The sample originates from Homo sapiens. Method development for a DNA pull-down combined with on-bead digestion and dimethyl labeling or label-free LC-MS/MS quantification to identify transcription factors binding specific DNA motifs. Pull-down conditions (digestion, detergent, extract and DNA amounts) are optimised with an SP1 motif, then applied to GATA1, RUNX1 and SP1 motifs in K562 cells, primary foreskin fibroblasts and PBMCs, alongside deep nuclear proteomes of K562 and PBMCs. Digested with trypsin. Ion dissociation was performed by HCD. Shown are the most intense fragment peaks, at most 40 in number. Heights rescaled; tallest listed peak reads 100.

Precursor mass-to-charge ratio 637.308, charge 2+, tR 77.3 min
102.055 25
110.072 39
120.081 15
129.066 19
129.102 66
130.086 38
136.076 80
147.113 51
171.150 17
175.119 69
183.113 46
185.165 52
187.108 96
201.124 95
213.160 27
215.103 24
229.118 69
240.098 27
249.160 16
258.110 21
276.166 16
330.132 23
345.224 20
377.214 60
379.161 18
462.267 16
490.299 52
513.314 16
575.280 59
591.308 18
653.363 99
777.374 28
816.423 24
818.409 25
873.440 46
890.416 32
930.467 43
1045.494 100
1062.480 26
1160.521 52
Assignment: LDN[Deamidated]GGYYITTR
Chance of being right: 99%
Calculated monoisotopic mass: 1272.5986 Da
Bond coverage: 10 of 10
Fragment annotation: 136.076 [Y immonium]; 175.119 [y1]; 201.124 [a2]; 229.118 [b2]; 276.166 [y2]; 377.214 [y3]; 490.299 [y4]; 653.363 [y5]; 816.423 [y6]; 873.440 [y7]; 930.467 [y8]; 1045.494 [y9]; 1160.521 [y10]